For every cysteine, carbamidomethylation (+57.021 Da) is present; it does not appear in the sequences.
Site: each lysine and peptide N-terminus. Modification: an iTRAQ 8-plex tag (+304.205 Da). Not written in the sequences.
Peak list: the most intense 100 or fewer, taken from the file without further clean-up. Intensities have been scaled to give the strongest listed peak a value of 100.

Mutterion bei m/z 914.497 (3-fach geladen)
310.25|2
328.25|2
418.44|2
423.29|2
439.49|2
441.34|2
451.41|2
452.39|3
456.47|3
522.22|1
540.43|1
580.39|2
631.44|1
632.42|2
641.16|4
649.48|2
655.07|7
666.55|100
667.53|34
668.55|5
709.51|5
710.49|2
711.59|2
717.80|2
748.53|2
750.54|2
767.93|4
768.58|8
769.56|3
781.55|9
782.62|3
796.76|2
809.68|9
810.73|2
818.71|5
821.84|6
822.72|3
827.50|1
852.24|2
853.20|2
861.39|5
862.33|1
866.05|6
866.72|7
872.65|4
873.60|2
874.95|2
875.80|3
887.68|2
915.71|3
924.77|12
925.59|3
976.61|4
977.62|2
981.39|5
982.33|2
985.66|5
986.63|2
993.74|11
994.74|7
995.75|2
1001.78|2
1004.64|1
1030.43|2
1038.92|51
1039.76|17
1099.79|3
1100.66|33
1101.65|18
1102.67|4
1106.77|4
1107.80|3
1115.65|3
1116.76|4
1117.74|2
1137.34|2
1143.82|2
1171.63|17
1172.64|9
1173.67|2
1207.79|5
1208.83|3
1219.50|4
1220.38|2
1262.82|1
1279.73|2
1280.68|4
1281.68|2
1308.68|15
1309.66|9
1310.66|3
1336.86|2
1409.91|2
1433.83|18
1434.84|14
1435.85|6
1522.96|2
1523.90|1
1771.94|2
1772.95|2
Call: FQEYIDAHPETIVLDPLPAIR
Estimated probability: 0.99
Modified residues: only the fixed ones
Molecular formula: C120[13C]7H197N30[15N]O36
Theoretical neutral mass: 2740.4743 Da
Intensity explained: 72%
Bonds covered: 15 of 20
Measured neutral mass: 2740.469 Da
Annotation: 666.55 = y6 | 1038.92 = b15(2+) | 667.53 = y6 isotope | 1100.66 = b6 | 1433.83 = y13 | 1101.65 = b6 isotope | 1171.63 = b7 | 1308.68 = b8 | 1434.84 = y13 isotope | 924.77 = b13(2+) | 993.74 = y9 | 1309.66 = b8 isotope | 1172.64 = b7 isotope | 781.55 = y7 | 809.68 = b11-H2O(2+) | 655.07 = b8(2+) | 994.74 = y9 isotope | 866.05 = b12-H2O(2+) | 821.84 = y15(2+) | 1207.79 = y11 | 709.51 = b3 | 985.66 = b5 | 818.71 = b11(2+) | 872.65 = b4 | 1106.77 = y10 | 767.93 = b10(2+) | 452.39 = b1 | 782.62 = y7 isotope | 456.47 = y4 | 1208.83 = y11 isotope | 1107.80 = y10 isotope | 717.80 = y13(2+) | 874.95 = b12(2+) | 986.63 = b5 isotope | 649.48 = y6-NH3 | 873.60 = b4 isotope | 1336.86 = y12 | 710.49 = b3 isotope

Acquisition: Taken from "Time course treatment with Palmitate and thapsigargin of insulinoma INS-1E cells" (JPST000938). Biological source: Rattus rattus. Sample details: material: INS-1E insulinoma cells; strain: INS-1E. Proteins were subjected to digestion with trypsin. These are CID spectra acquired on LTQ Orbitrap Velos. Fragments were measured at unit resolution, so match them within 0.5 m/z.